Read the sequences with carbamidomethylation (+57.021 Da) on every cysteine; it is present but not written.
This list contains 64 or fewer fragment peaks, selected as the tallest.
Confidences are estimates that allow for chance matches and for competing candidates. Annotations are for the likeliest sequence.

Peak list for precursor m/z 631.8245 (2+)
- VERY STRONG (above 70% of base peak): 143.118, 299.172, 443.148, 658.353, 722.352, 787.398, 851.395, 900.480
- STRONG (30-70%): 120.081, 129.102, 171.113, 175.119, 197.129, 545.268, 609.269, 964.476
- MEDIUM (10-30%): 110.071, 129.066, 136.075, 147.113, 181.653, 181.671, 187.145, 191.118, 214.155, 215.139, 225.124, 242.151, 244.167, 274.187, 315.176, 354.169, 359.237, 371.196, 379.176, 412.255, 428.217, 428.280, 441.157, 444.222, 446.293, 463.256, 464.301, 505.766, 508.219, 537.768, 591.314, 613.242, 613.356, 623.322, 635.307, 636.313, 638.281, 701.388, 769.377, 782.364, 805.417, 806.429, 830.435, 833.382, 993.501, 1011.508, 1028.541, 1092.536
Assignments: 175.119 -> y1, 379.176 -> y3, 508.219 -> y4, 609.269 -> y5, 722.352 -> y6, 851.395 -> y7, 964.476 -> y8, 1092.536 -> y9, 171.113 -> b2, 299.172 -> b3, 412.255 -> b4, 315.176 -> y3-CH4SO, 444.222 -> y4-CH4SO, 545.268 -> y5-CH4SO, 658.353 -> y6-CH4SO, 787.398 -> y7-CH4SO, 833.382 -> y7-H2O, 900.480 -> y8-CH4SO, 1028.541 -> y9-CH4SO, 537.768 -> y9-H2O 2+, 143.118 -> a2, 371.196 -> int QLE
Best hit: GLQLELTEGM(ox)R
Confidence: 99%
Chemical formula: C52H91N15O19S; Backbone bonds with an ion: 8 of 10; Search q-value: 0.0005; Protein match: Chaperonin GroEL 2 (groEL2, P9WPE7); Protein's organism: Mycobacterium tuberculosis; Precursor neutral mass: 1261.634 Da; Peptide ends: one end was not made by the enzyme; Stretches of unproven order: G1-L2, G9-M10

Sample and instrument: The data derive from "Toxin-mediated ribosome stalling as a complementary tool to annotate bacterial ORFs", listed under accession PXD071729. The sample derives from Mycobacterium tuberculosis H37Rv. Proteins were proteolysed with trypsin. Acquired on Orbitrap Eclipse.